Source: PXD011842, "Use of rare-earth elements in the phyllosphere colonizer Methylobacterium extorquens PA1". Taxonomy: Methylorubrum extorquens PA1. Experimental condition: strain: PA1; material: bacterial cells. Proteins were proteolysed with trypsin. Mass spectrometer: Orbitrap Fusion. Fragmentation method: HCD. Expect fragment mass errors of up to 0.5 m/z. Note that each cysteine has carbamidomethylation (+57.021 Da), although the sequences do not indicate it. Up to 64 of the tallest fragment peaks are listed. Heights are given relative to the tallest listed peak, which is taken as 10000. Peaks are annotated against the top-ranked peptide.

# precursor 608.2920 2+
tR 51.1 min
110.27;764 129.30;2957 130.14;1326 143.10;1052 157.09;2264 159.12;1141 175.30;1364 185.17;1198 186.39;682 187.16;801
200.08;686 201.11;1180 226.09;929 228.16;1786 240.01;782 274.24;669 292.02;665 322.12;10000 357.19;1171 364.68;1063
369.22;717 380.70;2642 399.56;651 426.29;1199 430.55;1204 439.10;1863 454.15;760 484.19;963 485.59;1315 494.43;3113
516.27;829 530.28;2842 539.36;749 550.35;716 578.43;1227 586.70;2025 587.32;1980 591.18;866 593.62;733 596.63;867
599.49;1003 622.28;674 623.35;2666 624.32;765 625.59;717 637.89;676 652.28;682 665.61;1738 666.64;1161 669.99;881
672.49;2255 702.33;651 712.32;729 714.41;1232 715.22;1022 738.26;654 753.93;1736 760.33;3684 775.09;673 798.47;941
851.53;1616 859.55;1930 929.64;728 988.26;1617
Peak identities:
110.27 imm. H
129.30 a1
157.09 b1
175.30 y1
200.08 a2
228.16 b2
322.12 y2
357.19 b3
380.70 y6^2+
430.55 y7^2+
494.43 y4
530.28 y9^2+
599.49 precursor-H2O^2+
623.35 y5
624.32 y5 M+1
760.33 y6
859.55 y7
988.26 y8
Suggested sequence: (carb)-IAEVHEGDFR (90%)
Modified residues: carbamylation on the N-terminus
Monoisotopic mass: 1214.5680 Da
Precursor error: +1.2 ppm
Explained intensity: 47%
Bond coverage: 8 of 9
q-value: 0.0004
From protein: Sulfite reductase [NADPH] hemoprotein beta-component (cysI, A9W4X6)
Location: 417-426
Order not shown by the fragments: G7-D8